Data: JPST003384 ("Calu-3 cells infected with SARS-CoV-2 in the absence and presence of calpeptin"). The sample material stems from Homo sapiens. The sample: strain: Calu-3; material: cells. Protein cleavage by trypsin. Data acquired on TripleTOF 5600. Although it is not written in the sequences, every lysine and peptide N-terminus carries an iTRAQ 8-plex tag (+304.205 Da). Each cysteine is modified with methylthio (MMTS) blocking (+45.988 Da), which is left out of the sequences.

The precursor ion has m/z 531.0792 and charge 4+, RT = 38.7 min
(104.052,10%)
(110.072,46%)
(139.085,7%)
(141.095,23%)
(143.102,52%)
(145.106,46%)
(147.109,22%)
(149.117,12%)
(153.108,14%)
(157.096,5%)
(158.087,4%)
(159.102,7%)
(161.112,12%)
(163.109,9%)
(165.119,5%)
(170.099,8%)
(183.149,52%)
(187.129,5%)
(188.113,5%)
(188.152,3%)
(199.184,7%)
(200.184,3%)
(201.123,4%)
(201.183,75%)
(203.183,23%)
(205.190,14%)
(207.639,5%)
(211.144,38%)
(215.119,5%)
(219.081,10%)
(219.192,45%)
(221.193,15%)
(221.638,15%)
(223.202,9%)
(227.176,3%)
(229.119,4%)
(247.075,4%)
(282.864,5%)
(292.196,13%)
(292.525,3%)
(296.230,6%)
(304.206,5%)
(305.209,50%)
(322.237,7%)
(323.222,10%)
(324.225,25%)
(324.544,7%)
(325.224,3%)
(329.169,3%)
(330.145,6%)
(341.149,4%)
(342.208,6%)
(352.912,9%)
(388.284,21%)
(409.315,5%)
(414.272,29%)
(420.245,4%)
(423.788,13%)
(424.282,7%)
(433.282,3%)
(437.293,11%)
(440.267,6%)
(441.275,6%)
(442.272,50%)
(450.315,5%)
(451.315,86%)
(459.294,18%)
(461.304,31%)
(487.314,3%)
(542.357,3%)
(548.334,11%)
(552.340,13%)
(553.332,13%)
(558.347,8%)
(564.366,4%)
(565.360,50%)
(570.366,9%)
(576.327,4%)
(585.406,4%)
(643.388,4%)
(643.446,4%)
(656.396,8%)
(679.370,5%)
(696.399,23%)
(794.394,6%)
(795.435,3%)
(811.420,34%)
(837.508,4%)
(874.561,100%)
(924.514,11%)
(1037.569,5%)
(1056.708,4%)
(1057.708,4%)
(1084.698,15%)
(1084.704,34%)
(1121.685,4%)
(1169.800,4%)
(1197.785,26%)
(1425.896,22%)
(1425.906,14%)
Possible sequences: {"HKPLLIDMNK": 0.99}
Chemical formula: C75[13C]21H165N24[15N]3O23S
Protein: Plectin (PLEC, Q15149)
Identified fragments:
M immonium	104.052
H immonium	110.072
b1^2	221.638
b2^3	292.196
whole tag	305.209
int. PLL	324.225
b3^3	324.544
a1	414.272
b1	442.272
y1	451.315
y2-17	548.334
int. PLLID	552.340
y2	565.360
int. KPL	643.446
y3-17	679.370
y3	696.399
y4-17	794.394
y4	811.420
b2	874.561
y5	924.514
a4	1056.708
a4 isotope	1057.708
b4	1084.704
a5	1169.800
b5	1197.785
b7	1425.906